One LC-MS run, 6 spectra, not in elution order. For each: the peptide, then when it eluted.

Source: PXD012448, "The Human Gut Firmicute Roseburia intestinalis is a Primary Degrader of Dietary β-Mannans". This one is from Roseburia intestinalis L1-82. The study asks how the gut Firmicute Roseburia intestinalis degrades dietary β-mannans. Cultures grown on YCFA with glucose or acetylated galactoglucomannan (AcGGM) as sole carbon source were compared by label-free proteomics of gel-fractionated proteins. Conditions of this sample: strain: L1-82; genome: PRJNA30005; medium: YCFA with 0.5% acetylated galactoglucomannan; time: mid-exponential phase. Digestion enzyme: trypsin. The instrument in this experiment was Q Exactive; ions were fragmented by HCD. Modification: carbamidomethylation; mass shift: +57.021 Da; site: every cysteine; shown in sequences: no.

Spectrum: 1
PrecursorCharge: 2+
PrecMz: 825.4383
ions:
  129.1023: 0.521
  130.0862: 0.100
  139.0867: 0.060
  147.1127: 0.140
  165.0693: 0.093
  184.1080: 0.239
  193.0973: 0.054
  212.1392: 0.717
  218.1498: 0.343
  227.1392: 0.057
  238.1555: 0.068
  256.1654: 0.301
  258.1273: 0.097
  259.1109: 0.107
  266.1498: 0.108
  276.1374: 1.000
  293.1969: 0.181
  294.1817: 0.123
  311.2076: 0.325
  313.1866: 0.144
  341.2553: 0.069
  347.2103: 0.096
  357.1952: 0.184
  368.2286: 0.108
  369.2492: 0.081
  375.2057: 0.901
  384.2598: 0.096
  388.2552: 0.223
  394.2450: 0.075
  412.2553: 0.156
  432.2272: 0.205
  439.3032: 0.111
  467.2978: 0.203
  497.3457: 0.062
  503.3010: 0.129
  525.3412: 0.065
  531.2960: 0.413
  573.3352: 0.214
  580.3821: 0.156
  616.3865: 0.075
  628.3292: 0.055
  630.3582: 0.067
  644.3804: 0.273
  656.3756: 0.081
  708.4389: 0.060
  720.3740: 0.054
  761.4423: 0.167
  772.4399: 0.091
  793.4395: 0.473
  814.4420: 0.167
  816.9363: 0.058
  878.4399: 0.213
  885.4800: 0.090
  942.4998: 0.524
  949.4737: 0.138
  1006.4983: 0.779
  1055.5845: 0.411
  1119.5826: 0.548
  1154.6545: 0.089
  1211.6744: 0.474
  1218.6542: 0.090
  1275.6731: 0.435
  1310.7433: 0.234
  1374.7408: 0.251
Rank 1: M[Oxidation]KVGVIGAGTM[Oxidation]GQGIAK
Posterior probability: 99%
Runners-up: nothing close
Peak identities: 276.14: b2, 375.21: b3, 1006.50: y11, 212.14: b2-CH4SO, 1119.58: y12, 942.50: y11-CH4SO, 129.10: y1-H2O, 1211.67: y14-CH4SO, 793.44: precursor-CH4SO^2, 1275.67: y14, 531.30: b5, 1055.58: y12-CH4SO, 218.15: y2, 311.21: b3-CH4SO, 256.17: int VGV, 644.38: b6, 1374.74: y15, 1310.74: y15-CH4SO, 388.26: y4, 573.34: y6, 878.44: y9, 432.23: b4, 467.30: b5-CH4SO, 357.20: b3-H2O, 814.44: y9-CH4SO, 580.38: b6-CH4SO, 147.11: y1, 949.47: y10, 503.30: a5, 368.23: b4-CH4SO, 259.11: b2-NH3, 130.09: y1-NH3, 258.13: b2-H2O, 347.21: a3, 384.26: int KVGV, 772.44: b8, 885.48: y10-CH4SO, 1218.65: y13, 1154.65: y13-CH4SO, 656.38: y7-CH4SO, 369.25: int VGVI, 616.39: a6, 708.44: b8-CH4SO, 720.37: y7
Elution time: 16.5 minutes

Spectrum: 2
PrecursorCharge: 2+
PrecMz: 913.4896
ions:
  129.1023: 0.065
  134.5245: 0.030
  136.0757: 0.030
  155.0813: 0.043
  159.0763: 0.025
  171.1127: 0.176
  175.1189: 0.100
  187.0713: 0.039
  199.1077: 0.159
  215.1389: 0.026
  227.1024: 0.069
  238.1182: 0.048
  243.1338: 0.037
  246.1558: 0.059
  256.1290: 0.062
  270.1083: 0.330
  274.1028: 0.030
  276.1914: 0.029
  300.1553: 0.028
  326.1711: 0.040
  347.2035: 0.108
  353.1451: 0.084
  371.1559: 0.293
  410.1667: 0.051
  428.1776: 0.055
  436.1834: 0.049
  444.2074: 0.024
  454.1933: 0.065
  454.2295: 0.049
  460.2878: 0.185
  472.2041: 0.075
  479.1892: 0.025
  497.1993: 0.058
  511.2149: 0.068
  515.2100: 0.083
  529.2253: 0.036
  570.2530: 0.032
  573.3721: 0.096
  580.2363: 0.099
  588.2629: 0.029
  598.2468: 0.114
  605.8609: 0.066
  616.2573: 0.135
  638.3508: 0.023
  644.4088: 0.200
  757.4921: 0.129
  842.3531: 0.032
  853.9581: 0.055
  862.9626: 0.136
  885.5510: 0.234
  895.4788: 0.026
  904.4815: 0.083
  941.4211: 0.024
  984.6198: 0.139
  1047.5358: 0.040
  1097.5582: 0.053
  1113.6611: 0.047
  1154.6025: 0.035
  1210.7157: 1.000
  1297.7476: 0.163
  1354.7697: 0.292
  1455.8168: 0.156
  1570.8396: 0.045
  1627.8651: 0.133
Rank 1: TPGDTGSPEVQIAILTAR
Posterior probability: 99%
Runners-up: nothing close
Peak identities: 1210.72: y11, 270.11: int PGD, 371.16: b4, 1354.77: y13, 885.55: y8, 644.41: y6, 460.29: y4, 171.11: a2, 1297.75: y12, 199.11: b2, 1455.82: y14, 984.62: y9, 862.96: y17^2, 616.26: b7, 1627.87: y16, 757.49: y7, 598.25: b7-H2O, 347.20: y3, 175.12: y1, 573.37: y5, 353.15: b4-H2O, 515.21: int PGDTGS, 904.48: precursor-H2O^2, 472.20: b5, 227.10: int PE, 511.21: b6-H2O, 605.86: y11^2, 454.19: b5-H2O, 256.13: b3, 246.16: y2, 428.18: int PGDTG, 853.96: y17-H2O^2, 454.23: int PEVQ, 238.12: b3-H2O, 1113.66: y10, 1570.84: y15, 155.08: int PG, 326.17: int PEV, 529.23: b6, 842.35: b9, 274.10: int GDT, 588.26: a7, 215.14: int LT, 159.08: int TG, 444.21: a5, 941.42: b10, 638.35: int PEVQIA
Elution time: 42.3 minutes

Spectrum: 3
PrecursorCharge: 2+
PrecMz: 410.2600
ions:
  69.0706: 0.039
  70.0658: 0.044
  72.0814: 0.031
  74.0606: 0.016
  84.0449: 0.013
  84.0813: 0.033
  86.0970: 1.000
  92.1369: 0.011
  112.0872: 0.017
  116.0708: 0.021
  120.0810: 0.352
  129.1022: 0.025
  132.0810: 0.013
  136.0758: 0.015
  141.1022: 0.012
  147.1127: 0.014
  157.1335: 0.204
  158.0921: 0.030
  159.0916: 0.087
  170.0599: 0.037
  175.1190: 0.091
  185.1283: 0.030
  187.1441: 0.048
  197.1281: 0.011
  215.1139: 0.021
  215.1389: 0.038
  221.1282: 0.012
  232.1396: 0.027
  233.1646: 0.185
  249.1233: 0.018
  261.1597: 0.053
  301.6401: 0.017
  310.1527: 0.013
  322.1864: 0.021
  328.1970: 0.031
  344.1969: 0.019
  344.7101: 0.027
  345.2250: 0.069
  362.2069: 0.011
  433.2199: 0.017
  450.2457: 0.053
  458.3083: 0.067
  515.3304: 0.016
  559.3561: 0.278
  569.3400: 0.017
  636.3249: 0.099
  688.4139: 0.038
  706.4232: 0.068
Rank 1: IFTIIGR
Posterior probability: 99%
Runners-up: nothing close
Peak identities: 86.10: imm L/I, 120.08: imm F, 559.36: y5, 233.16: a2, 175.12: y1, 345.23: y3, 706.42: y6, 458.31: y4, 261.16: b2, 187.14: int TI-CO, 215.14: int TI, 688.41: y6-H2O, 328.20: y3-NH3, 158.09: y1-NH3, 344.71: y6-H2O^2, 232.14: y2, 215.11: y2-NH3, 344.20: b3-H2O, 249.12: int FT, 112.09: imm R-NH3, 74.06: imm T, 221.13: int FT-CO, 362.21: b3, 197.13: int TI-H2O
Elution time: 31.6 minutes

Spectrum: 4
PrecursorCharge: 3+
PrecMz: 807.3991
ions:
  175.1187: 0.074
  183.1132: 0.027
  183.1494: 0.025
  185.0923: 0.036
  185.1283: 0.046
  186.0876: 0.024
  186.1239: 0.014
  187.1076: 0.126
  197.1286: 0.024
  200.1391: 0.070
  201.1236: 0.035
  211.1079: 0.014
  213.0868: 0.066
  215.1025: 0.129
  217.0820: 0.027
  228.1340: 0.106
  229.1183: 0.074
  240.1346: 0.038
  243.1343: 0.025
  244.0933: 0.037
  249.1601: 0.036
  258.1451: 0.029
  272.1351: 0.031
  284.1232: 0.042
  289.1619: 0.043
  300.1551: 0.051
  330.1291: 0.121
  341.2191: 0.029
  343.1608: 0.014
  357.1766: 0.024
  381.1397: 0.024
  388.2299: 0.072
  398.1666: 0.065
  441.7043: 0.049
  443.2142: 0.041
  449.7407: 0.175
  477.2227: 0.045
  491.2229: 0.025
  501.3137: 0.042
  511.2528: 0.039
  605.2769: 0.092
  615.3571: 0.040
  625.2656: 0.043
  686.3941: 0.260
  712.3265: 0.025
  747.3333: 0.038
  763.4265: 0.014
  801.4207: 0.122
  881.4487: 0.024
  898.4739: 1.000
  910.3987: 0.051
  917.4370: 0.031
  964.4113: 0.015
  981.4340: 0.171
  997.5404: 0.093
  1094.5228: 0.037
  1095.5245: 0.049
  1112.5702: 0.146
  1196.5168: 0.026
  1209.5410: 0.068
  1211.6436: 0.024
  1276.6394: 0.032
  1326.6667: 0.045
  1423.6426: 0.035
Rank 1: INEKM[Oxidation]DYAIDVDVPDANIVNR
Posterior probability: 99%
Runners-up: nothing close
Peak identities: 898.47: y8, 686.39: y6, 449.74: y8^2, 981.43: b8, 1112.57: y10, 215.10: int DV, 187.11: int DV-CO, 801.42: y7, 330.13: int DVD, 228.13: b2, 997.54: y9, 605.28: b10^2, 175.12: y1, 229.12: int ID, 388.23: y3, 200.14: a2, 1209.54: b10, 213.09: int PD, 398.17: int PDAN, 910.40: b7, 300.16: int AID, 1095.52: b9 isotope, 185.13: int AI, 1326.67: y12, 289.16: y2, 284.12: int PDA, 501.31: y4, 443.21: int IDVD, 615.36: y5, 511.25: int PDANI, 240.13: int EK-H2O, 747.33: b6, 1094.52: b9, 244.09: int NE, 185.09: int PD-CO, 201.12: int ID-CO, 1423.64: b12, 917.44: b8-CH4SO, 272.14: y2-NH3, 258.15: int EK, 712.33: b12^2, 491.22: b8^2, 881.45: y8-NH3, 1211.64: y11, 357.18: b3, 186.09: int AN, 197.13: int VP, 964.41: b8-NH3, 211.11: b2-NH3
Elution time: 35.6 minutes

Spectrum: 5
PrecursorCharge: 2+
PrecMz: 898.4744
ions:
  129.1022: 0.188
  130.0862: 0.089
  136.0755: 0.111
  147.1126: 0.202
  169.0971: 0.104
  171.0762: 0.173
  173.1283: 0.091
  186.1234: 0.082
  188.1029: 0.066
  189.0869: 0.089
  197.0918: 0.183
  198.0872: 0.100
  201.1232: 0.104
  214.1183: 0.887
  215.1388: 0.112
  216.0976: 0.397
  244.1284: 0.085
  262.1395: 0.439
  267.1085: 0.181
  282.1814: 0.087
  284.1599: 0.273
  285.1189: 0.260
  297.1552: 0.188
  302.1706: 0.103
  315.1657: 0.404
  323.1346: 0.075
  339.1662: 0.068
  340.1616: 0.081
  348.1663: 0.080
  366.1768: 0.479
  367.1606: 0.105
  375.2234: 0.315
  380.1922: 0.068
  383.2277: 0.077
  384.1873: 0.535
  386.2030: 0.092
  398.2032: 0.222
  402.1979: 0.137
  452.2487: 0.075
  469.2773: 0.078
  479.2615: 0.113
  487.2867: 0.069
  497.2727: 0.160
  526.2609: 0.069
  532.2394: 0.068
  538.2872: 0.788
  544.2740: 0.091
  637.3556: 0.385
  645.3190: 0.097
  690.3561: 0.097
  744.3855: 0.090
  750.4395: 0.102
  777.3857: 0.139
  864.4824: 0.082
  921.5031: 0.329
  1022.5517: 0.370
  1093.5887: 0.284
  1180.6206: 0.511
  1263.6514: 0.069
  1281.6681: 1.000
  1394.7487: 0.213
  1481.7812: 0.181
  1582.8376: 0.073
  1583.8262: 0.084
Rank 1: VNTSITSATGNIVYLDK
Posterior probability: 99%
Runners-up: nothing close
Peak identities: 1281.67: y12, 214.12: b2, 538.29: y4, 384.19: b4-H2O, 1180.62: y11, 262.14: y2, 315.17: b3, 216.10: int NT, 637.36: y5, 1022.55: y9, 921.50: y8, 375.22: y3, 1093.59: y10, 284.16: int TSI-H2O, 1394.75: y13, 147.11: y1, 129.10: y1-H2O, 297.16: b3-H2O, 197.09: b2-NH3, 1481.78: y14, 171.08: int TS-H2O, 497.27: b5-H2O, 402.20: b4, 215.14: int IT, 136.08: imm Y, 201.12: int SI, 302.17: int TSI, 750.44: y6, 198.09: int NT-H2O, 386.20: int TGNI, 173.13: int SI-CO, 130.09: y1-NH3, 189.09: int TS, 244.13: y2-H2O, 186.12: a2, 864.48: y7, 452.25: y8-H2O^2, 1582.84: y15, 1263.65: y12-H2O, 188.10: int NT-CO
Elution time: 35.0 minutes

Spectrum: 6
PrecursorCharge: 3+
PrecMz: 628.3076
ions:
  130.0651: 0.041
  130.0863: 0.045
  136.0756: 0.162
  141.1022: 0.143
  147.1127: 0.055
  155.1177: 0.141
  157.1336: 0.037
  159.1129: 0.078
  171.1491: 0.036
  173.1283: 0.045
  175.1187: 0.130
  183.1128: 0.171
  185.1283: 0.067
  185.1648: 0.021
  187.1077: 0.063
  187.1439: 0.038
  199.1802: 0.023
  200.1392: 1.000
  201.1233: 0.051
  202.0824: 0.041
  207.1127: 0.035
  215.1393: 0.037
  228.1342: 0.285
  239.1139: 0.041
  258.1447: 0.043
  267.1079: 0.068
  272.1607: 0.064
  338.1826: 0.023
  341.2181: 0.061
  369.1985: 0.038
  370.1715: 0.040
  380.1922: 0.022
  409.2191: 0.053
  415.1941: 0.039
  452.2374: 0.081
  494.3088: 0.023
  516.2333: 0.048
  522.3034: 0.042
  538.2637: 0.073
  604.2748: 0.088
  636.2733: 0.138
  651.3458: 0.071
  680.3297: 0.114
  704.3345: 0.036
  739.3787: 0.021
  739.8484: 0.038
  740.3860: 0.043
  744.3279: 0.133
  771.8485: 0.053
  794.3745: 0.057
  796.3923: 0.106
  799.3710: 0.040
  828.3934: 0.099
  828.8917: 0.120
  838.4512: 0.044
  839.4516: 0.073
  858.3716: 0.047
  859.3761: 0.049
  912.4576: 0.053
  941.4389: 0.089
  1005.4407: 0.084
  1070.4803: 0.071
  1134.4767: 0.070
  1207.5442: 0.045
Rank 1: NIIASLHEFNPMM[Oxidation]GHR
Posterior probability: 95%
Runners-up: NIIASLHEFNPM[Oxidation]MGHR (5%)
Peak identities under the best match: 200.14: a2, 228.13: b2, 183.11: int SL-H2O, 636.27: y10^2, 744.33: y6, 175.12: y1, 828.89: y14^2 isotope, 680.33: y6-CH4SO, 796.39: y14-CH4SO^2, 828.39: y14^2, 941.44: y8-CH4SO, 604.27: y10-CH4SO^2, 1005.44: y8, 452.24: y4-CH4SO, 1070.48: y9-CH4SO, 1134.48: y9, 267.11: int HE, 185.13: int IA, 272.16: int IAS, 341.22: b3, 794.37: y7-CH4SO, 409.22: int ASLH, 771.85: y13^2, 201.12: int SL, 859.38: y7 isotope, 516.23: y4, 858.37: y7, 173.13: int SL-CO, 1207.54: y10-CH4SO, 239.11: int HE-CO, 739.85: y13-CH4SO^2, 369.20: y3, 157.13: int IA-CO, 338.18: int SLH, 380.19: int LHE
Probably mixed in: GGSNVVGYLMQK (2+), giving 147.11: y1, 202.08: b3, 415.19: b5, 739.38: y6, 838.45: y7
Elution time: 30.2 minutes